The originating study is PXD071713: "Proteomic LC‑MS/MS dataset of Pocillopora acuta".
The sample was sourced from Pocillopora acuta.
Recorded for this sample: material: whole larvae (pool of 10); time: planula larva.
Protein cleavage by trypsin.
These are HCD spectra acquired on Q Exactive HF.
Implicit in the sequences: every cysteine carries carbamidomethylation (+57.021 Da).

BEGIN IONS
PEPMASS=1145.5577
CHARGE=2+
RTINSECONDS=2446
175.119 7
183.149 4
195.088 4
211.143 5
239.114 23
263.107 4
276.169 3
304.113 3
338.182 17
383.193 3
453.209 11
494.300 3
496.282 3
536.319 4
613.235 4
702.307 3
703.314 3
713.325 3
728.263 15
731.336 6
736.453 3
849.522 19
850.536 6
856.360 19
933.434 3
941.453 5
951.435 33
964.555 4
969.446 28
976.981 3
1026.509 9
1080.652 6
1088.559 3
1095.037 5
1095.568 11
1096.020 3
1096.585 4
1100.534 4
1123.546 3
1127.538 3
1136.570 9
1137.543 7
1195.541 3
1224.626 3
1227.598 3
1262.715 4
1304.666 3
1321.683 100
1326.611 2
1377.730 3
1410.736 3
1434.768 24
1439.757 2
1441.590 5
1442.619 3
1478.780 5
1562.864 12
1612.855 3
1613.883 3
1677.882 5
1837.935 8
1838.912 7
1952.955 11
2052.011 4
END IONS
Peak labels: y1 at 175.119 | y2 at 276.169 | y4 at 536.319 | y7 at 849.522 | y8 at 964.555 | y10 at 1224.626 | y11 at 1321.683 | y12 at 1434.768 | y13 at 1562.864 | y14 at 1677.882 | y15 at 1837.935 | y16 at 1952.955 | y16²⁺ at 976.981 | y17 at 2052.011 | y17²⁺ at 1026.509 | y18²⁺ at 1095.037 | b2 at 239.114 | b3 at 338.182 | b4 at 453.209 | b5 at 613.235 | b6 at 728.263 | b7 at 856.360 | b8 at 969.446 | b10 at 1195.541 | b12 at 1441.590 | b16²⁺ at 951.435 | y11-NH3 at 1304.666 | a8 at 941.453 | p-H2O²⁺ at 1136.570 | int. LP-CO at 183.149 | int. LP at 211.143
Shortlist:
1) THVDCDKLPEMDLSLFITR - 90%
PTMs: only the fixed ones
Elemental formula: C99H160N26O32S2
Calculated monoisotopic mass: 2289.1133 Da
Mass error: -5.5 ppm
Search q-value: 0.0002
From protein: Peroxidase (PMEA_00003783, A0AAU9WDK4)
Neutral mass: 2289.101 Da
Residues whose order the peaks leave open: L13-L15